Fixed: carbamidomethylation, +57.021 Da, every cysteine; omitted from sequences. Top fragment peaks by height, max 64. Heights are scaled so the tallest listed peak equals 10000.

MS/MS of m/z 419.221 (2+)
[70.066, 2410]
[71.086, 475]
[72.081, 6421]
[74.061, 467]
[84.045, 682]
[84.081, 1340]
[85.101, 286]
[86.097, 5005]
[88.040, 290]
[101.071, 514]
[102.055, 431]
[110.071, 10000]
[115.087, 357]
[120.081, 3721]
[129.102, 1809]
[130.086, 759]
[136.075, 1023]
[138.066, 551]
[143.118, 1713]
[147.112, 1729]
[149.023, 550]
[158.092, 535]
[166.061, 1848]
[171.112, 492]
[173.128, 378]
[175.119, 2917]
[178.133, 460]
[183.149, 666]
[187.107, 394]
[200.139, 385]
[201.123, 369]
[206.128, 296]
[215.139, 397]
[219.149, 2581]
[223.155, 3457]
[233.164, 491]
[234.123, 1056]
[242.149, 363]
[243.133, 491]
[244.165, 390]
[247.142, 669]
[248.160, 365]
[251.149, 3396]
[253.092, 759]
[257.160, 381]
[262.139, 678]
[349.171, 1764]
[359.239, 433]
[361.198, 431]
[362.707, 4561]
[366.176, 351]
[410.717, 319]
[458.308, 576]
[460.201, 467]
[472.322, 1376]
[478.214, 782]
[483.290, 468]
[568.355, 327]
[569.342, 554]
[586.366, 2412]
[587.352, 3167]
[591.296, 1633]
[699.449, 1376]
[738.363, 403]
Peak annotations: 147.112 y1 +K | 262.139 y2 +D | 349.171 y3 +S | 478.214 y4 +E | 591.296 y5 +I | 738.363 y6 +F | 247.142 b2 +VF | 129.102 y1-H2O | 130.086 y1-NH3 | 460.201 y4-H2O | 219.149 a2 | 72.081 imm V | 84.045 imm E-H2O | 84.081 imm K-NH3 | 86.097 imm L/I | 88.040 imm D | 102.055 imm E | 120.081 imm F
Proposed peptides:
- VFIESDK, near certain, 99%
Modified residues: none
Calculated mass: 836.4280 Da
From protein: Copper transport protein ATOX1 (atox1, E7FEZ9)

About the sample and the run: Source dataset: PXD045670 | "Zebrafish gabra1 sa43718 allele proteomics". Taxonomy: Danio rerio. Experimental condition: material: whole brain homogenate. For digestion, trypsin was used. Instrument = Q Exactive.